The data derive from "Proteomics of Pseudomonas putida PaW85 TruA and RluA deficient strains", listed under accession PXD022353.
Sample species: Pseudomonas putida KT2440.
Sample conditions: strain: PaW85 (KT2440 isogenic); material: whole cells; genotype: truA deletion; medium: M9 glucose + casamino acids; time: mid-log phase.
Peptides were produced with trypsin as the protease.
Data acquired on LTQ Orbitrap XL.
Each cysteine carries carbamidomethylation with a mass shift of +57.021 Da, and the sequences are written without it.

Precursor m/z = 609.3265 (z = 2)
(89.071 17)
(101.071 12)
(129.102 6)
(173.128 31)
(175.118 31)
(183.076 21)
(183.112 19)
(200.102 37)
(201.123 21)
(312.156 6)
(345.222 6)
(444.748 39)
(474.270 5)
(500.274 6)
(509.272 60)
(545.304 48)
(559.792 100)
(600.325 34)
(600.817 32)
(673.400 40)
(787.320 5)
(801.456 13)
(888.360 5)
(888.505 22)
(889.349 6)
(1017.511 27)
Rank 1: VTESQKAEAVR, 99%
Mods: none; Elemental formula: C50H88N16O19; Calculated mass: 1216.6412 Da; Explained intensity: 80%; Backbone bonds with an ion: 9 of 10; Observed mass: 1216.638 Da
Interpreted peaks: 101.071 (Imm-Q), 173.128 (a2), 175.118 (y1), 183.112 (b2-H2O), 201.123 (b2), 312.156 (b3-H2O), 345.222 (y3), 444.748 (y8++), 474.270 (y4), 509.272 (y9++), 545.304 (y5), 559.792 (y10++), 600.325 (p-H2O++), 600.817 (p-NH3++), 673.400 (y6), 801.456 (y7), 888.505 (y8)